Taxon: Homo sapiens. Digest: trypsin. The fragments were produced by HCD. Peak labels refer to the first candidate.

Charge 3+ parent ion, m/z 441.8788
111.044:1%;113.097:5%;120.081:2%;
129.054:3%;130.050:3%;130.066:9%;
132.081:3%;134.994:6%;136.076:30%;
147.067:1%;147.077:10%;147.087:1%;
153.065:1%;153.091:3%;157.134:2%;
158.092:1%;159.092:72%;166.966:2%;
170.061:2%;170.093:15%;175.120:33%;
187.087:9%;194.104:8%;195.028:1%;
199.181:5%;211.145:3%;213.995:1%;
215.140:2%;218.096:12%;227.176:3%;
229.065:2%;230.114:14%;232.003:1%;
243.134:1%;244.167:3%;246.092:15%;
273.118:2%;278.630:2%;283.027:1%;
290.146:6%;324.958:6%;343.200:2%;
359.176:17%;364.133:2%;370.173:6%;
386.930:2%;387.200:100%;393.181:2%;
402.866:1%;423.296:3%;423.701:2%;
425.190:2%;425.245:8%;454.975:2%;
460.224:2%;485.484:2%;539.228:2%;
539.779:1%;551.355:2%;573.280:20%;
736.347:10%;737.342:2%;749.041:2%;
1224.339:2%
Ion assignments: y1 = 175.120 | y2 = 290.146 | y3 = 387.200 | y3++ = 194.104 | y4 = 573.280 | y5 = 736.347 | b2 = 246.092 | b3 = 359.176 | b4 = 460.224 | y1-NH3 = 158.092 | y2-NH3 = 273.118 | y3-NH3 = 370.173 | y4-NH3++ = 278.630 | y6-H2O++ = 423.701 | b2-NH3 = 229.065 | a2 = 218.096 | internal IT = 215.140 | internal TQ = 230.114 | internal ITQ = 343.200 | internal TQY = 393.181 | Y immonium = 136.076 | W immonium = 159.092
First choice: NMITQYWPDR
Posterior probability: 99%
Other contenders: none close
Modifications: none
Calculated mass: 1322.6078 Da
Cleavages seen: 8 of 9
Source protein: Importin-7 (IPO7, O95373)
Protein's organism: Homo sapiens